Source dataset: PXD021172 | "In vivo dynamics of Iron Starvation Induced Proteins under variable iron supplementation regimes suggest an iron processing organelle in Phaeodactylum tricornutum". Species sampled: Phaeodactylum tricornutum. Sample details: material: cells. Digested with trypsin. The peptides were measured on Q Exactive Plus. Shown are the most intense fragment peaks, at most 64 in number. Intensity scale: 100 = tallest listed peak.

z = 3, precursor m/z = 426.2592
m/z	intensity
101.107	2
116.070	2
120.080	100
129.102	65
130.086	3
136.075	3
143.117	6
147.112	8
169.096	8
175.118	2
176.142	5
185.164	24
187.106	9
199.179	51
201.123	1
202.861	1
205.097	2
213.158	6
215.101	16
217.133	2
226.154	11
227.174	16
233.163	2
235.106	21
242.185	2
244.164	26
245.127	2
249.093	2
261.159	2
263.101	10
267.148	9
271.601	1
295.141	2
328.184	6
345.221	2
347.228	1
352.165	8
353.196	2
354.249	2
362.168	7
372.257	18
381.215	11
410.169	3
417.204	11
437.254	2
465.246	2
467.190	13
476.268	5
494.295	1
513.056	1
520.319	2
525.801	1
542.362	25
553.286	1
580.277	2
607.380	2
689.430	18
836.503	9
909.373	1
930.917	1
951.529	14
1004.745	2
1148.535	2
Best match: LLVDFFGIKPK
Certainty: 99%
Could also be: -
Formula: C64H101N13O14
Error: -2.6 ppm
Bond coverage: 8 of 10
From protein: TIP41-like protein (PTTT1_LOCUS23257, A0A8J9X4X8)
Protein positions: 67-77
Precursor neutral mass: 1275.756 Da
Order not fixed by the main ion series: G7-I8
Fragment matches: 120.080 is F immonium, 129.102 is y1-H2O, 199.179 is a2, 244.164 is y2, 542.362 is y5, 185.164 is int(LV-CO), 235.106 is int(DF-CO), 372.257 is y3, 689.430 is y6, 227.174 is b2, 215.101 is int(VD), 951.529 is y8, 467.190 is int(DFFG), 226.154 is y2-H2O, 263.101 is int(DF), 836.503 is y7, 187.106 is int(VD-CO), 267.148 is int(FF-CO), 352.165 is int(FFG), 147.112 is y1, 362.168 is int(VDF), 328.184 is int(LVD), 213.158 is int(LV), 476.268 is y8 2+, 130.086 is y1-NH3, 410.169 is int(DFF), 295.141 is int(FF), 345.221 is y6 2+, 354.249 is y3-H2O, 242.185 is int(IK), 101.107 is K immonium, 465.246 is int(FFGI), 205.097 is int(FG), 525.801 is y9 2+